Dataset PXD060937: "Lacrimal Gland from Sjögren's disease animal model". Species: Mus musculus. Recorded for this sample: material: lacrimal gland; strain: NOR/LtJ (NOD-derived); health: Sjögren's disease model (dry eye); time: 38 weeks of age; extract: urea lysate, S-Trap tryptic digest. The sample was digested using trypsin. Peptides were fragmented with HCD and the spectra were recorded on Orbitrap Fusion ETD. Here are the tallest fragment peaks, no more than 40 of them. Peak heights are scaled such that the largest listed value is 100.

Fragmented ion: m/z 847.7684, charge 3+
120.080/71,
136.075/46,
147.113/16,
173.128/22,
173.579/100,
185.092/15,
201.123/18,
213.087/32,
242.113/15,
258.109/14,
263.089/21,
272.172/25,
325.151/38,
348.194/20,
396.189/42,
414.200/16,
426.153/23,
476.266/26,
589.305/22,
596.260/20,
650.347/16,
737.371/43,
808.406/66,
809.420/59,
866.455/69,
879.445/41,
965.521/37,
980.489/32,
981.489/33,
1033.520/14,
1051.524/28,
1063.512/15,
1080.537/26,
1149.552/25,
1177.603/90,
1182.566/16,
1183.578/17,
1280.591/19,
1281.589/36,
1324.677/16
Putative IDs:
  SLFAMPETGIGLFPDVGGGYFLPR - 90%
Chemical formula: C120H177N27O32S | Calculated mass: 2540.2774 Da | Backbone bonds with an ion: 8 of 23 | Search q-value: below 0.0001 | Organism: Mus musculus | Order not shown by the fragments: S1-L2, A4-L12, G17-L22, P23-R24
Peak identities: 120.080 -> F immonium; 136.075 -> Y immonium; 173.128 -> a2; 185.092 -> internal PD-CO; 201.123 -> b2; 213.087 -> internal PD; 272.172 -> y2; 348.194 -> b3; 589.305 -> y11^2+; 866.455 -> y8; 965.521 -> y9; 1063.512 -> y10-NH3; 1080.537 -> y10; 1177.603 -> y11; 1324.677 -> y12
Probable co-eluting peptide: LC[Methylthio]YVALDFEQEMATAASSSSLEK [z=3] - 147.113 -> y1; 263.089 -> b2; 426.153 -> b3; 596.260 -> b5; 737.371 -> y7; 808.406 -> y8; 879.445 -> y9; 980.489 -> y10; 1051.524 -> y11; 1182.566 -> y12